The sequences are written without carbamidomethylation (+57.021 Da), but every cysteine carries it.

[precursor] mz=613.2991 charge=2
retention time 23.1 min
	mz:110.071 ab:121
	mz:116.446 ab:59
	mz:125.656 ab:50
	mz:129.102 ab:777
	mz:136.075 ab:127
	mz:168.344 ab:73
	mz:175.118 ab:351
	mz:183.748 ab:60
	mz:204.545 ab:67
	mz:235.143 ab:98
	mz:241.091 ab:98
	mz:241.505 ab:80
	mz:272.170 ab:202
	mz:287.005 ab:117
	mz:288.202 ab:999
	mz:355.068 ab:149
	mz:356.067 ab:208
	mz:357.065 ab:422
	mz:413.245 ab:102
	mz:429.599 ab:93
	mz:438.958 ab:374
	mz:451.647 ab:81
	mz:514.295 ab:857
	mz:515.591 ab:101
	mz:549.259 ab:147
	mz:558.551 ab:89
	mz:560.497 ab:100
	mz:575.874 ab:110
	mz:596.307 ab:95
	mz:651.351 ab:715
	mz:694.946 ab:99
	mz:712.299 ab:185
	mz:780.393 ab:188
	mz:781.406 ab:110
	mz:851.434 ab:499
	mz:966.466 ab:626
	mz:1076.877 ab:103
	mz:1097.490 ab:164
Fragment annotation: 175.12 y1 +R, 288.20 y2 +L, 514.30 y4 +PE, 651.35 y5 +H, 780.39 y6 +E, 851.43 y7 +A, 966.47 y8 +D, 1097.49 y9 +M, 549.26 y9++, 712.30 b6, 110.07 H immonium
Peptide matches:
1. KMDAEHPELR: 99%
Mods: none | Chemical formula: C51H84N16O17S | Calculated mass: 1224.5921 Da | Precursor error: -6.9 ppm | Explained intensity: 55% | Cleavages seen: 8 of 9 | Stretches of unproven order: P7-E8

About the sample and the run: Taxon: Homo sapiens. The technique used to fragment the peptides was HCD.